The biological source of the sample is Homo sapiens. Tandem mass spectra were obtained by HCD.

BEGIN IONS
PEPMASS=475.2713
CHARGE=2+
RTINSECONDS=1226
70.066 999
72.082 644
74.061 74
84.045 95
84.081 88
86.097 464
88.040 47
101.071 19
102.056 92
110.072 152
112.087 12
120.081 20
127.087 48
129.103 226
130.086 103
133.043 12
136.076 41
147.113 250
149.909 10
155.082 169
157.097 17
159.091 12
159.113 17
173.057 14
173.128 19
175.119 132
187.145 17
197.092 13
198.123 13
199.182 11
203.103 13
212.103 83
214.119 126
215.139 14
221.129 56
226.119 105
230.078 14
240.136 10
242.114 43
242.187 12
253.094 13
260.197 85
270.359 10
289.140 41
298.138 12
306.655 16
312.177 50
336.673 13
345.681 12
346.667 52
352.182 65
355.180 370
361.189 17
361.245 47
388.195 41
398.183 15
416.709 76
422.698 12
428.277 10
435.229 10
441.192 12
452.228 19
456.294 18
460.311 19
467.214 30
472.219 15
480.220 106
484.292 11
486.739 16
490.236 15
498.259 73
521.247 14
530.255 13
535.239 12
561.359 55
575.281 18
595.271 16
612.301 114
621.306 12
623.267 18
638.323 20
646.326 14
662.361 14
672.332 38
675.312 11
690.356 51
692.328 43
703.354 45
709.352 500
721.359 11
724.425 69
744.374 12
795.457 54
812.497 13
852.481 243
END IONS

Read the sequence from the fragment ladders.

Charge 2+ and m/z 475.2713 put the neutral mass of the precursor at 948.528 Da.

y ladder as read from the C-terminus, with water plus a proton (19.018) as the base:
y1 147.113: +128.095 = K
y2 260.197: +113.084 = L/I
y3 361.245: +101.048 = T
y4 460.311: +99.066 = V
y5 561.359: +101.048 = T
y6 724.425: +163.066 = Y
y7 795.457: +71.032 = A
y8 852.481: +57.024 = G
Final y -> MH+: 97.05 = P

Beginning at a proton (1.007), read the b ions from the N-terminus:
b2 155.082: +154.075 = a mass that would fit G + P
b3 226.119: +71.037 = A
b5 490.236: +264.117 = a mass that would fit T + Y

The peptide in the match is PGAYTVTIK, at 948.528 Da by calculation. The masses do not tell L from I, so that choice is not read from the ladders.

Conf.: 0.99
Fragment assignments:
- 70.066: immonium P
- 72.082: immonium V
- 86.097: immonium L/I
- 147.113: y1
- 852.481: y8
- 129.103: y1-H2O
- 155.082: b2
- 226.119: b3
- 130.086: y1-NH3
- 84.081: immonium K-NH3
- 260.197: y2
- 74.061: immonium T
- 724.425: y6
- 561.359: y5
- 795.457: y7
- 127.087: a2
- 361.245: y3
- 136.076: immonium Y
- 672.332: b7-H2O
- 460.311: y4
- 187.145: int TI-CO
- 490.236: b5
- 472.219: b5-H2O
- 215.139: int TI
- 198.123: a3
- 242.187: y2-H2O